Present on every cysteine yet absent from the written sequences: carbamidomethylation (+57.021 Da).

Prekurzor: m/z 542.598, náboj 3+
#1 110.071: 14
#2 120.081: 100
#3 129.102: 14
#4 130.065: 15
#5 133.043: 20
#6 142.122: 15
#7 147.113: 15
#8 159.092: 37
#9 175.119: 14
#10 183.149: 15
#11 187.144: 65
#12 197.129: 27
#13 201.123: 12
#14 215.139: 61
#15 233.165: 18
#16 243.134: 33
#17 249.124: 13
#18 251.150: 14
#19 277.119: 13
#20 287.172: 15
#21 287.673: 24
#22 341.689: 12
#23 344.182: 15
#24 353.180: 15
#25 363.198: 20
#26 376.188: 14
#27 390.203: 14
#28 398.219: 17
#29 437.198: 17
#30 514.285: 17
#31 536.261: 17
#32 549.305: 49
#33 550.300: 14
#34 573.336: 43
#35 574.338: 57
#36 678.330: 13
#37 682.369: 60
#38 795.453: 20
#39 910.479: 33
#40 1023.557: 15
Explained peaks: immonium F 120.081, y1-H2O+ 129.102, immonium C(cam) 133.043, y1+ 147.113, immonium W 159.092, b3-NH3+ 353.180, y5+ 549.305
Peptide matches:
1. QIQFVDWCPTGFK	0.60
Observed mass: 1624.772 Da

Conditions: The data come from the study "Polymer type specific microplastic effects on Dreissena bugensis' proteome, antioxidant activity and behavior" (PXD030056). The sample comes from Dreissena rostriformis bugensis. The enzyme used for digestion was trypsin. Data acquired on Q Exactive HF-X.